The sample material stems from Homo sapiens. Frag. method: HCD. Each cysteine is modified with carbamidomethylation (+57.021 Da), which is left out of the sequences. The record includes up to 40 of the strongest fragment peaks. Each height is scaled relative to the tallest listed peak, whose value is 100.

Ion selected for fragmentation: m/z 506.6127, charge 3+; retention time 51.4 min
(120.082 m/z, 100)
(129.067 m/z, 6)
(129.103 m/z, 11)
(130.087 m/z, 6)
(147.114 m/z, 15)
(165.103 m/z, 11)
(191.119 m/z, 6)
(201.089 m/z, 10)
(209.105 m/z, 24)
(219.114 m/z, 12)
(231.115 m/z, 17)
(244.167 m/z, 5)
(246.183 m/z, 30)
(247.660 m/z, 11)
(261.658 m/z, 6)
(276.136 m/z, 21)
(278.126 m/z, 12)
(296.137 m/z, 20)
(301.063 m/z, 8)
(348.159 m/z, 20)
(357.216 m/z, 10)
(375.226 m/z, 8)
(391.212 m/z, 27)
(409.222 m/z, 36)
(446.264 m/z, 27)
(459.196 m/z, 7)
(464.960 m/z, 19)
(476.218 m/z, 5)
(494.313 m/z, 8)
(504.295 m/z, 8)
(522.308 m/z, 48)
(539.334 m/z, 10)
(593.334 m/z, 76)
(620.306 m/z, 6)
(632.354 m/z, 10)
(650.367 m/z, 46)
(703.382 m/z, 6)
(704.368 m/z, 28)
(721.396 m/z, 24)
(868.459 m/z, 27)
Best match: AHSILQFQFAEVK (very high, 98%)
PTMs: none | Elemental formula: C71H108N18O19 | Theoretical neutral mass: 1516.8038 Da | Error: +8.2 ppm | Share of listed intensity explained: 88% | Backbone bonds with an ion: 11 of 12 | Source protein: Leucine-rich repeat flightless-interacting protein 1 (LRRFIP1, Q32MZ4) | Residues: 226-238 | Organism: Homo sapiens | Order taken from the database: A1-H2
Fragment annotation: 120.082 imm(F); 593.334 y5; 522.308 b5; 650.367 b6; 409.222 b4; 246.183 y2; 704.368 y6-NH3; 391.212 b4-H2O; 446.264 y4; 868.459 y7; 209.105 b2; 721.396 y6; 276.136 int. QF; 348.159 int. FAE; 296.137 b3; 147.114 y1; 278.126 b3-H2O; 219.114 int. FA; 129.103 y1-H2O; 357.216 y3-H2O; 201.089 int. AE; 632.354 b6-H2O; 504.295 b5-H2O; 375.226 y3; 494.313 a5; 130.087 y1-NH3; 703.382 y6-H2O; 191.119 int. FA-CO; 261.658 b5++; 476.218 int. QFAE